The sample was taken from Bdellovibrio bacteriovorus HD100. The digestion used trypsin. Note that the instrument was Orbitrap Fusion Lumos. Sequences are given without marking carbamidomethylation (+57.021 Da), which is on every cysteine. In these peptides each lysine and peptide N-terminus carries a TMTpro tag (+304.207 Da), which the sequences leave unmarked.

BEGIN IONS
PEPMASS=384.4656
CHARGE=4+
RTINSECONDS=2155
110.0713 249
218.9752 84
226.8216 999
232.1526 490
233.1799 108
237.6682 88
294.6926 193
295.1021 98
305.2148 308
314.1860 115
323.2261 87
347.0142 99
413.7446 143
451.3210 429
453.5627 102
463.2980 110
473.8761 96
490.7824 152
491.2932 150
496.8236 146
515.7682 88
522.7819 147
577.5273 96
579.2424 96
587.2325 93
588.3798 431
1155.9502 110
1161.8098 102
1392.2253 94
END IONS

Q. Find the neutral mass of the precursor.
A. Result 1533.833 Da; calc: (m/z − 1.00728) × 4.

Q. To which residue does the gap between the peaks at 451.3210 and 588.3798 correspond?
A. Gap: 137.0588 | Match: histidine (H) | Residue mass: 137.0589

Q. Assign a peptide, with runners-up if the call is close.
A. WAM(ox)THHK (98%)

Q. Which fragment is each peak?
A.
mz,ion
451.3210,y1 +K
588.3798,y2 +H
294.6926,y2^2
413.7446,y4^2 +TH
522.7819,y6^2 +AM(ox)
491.2932,b1 +W
490.7824,y6-CH4SO^2
463.2980,a1
110.0713,immonium H
305.2148,cleaved tag

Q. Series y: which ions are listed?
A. y1, y2, y4 and y6.

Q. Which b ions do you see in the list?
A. b1.

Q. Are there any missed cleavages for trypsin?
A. No.